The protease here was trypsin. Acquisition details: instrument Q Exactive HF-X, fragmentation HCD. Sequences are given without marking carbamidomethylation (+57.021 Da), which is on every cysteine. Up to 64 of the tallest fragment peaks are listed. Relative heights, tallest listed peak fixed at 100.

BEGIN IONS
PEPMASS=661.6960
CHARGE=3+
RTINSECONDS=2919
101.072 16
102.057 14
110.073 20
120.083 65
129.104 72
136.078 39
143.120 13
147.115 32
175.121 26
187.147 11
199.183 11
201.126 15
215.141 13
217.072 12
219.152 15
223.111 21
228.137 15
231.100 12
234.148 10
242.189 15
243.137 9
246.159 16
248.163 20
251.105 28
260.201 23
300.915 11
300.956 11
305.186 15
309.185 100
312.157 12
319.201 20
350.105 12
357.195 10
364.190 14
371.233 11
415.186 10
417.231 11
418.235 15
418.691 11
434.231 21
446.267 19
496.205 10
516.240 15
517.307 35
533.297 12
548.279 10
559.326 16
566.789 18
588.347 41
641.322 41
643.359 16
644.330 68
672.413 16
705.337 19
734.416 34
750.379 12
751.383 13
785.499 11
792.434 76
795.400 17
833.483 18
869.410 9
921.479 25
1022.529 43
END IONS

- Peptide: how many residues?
  Residues: 18.

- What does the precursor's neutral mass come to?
  Subtract 1.00728 from the m/z and multiply the result by 3: 1982.066 Da.

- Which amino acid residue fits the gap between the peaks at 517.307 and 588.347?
  With a residue mass of 71.037, alanine (A) matches the gap of 71.040.

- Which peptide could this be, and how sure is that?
  LKEISYVQTEGFAAGELK (0.99)

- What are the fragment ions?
  101.072 immonium Q
102.057 immonium E
120.083 immonium F
129.104 y1-H2O
136.078 immonium Y
147.115 y1
234.148 b4-NH3^2+
242.189 b2
260.201 y2
364.190 int(ISY)
371.233 b3
446.267 y4
517.307 y5
566.789 y11-H2O^2+
588.347 y6
734.416 b6
750.379 y14^2+
792.434 y8
833.483 b7
921.479 y9
1022.529 y10

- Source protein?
  Glutamine--fructose-6-phosphate aminotransferase [isomerizing] (glmS, A0AAW8RB48, Carnobacterium divergens), residues 483 to 500; it is shared, with other genes numbering 1.

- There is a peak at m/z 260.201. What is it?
  mz=260.201; ion=y2; description=the last 2 residues (LK), charge 1+